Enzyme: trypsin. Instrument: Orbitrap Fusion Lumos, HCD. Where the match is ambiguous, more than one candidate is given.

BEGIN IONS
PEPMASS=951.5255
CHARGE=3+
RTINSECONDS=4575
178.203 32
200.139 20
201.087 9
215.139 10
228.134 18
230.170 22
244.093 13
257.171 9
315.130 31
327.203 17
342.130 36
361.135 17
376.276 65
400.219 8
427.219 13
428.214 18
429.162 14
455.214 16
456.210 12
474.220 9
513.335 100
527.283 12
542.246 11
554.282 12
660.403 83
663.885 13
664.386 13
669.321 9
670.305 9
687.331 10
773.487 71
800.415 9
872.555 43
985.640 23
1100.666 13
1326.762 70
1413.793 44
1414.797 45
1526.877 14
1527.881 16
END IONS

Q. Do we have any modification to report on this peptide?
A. Reportable modification: yes; a TMT 6/10/11-plex tag on K24.

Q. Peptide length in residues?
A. 24 amino acid residues.

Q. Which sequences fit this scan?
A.
- LTGSDVNLVAENLLSPEDIVLFHK[TMT6plex] - 99%

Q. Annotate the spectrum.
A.
mz,ion
513.335,y2
660.403,y3
773.487,y4
1326.762,y9
376.276,y1
1414.797,y10 M+1
1413.793,y10
872.555,y5
342.130,internal-PED
315.130,internal-AEN
985.640,y6
230.170,whole tag
200.139,internal-NL-CO
428.214,internal-AENL
228.134,internal-NL
361.135,internal-TGSD
327.203,internal-VNL
1527.881,y11 M+1
455.214,internal-PEDI
429.162,internal-SPED
1526.877,y11
427.219,internal-LSPE
664.386,y9(2+) M+1
1100.666,y7
663.885,y9(2+)
244.093,internal-EN
554.282,internal-PEDIV
456.210,b5-H2O
687.331,b7
215.139,b2
201.087,internal-AE
670.305,b7-NH3
257.171,y2(2+)
474.220,b5
669.321,b7-H2O
800.415,b8

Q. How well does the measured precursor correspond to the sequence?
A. Taking 951.5251 as the calculated m/z, the error equals +0.4 ppm.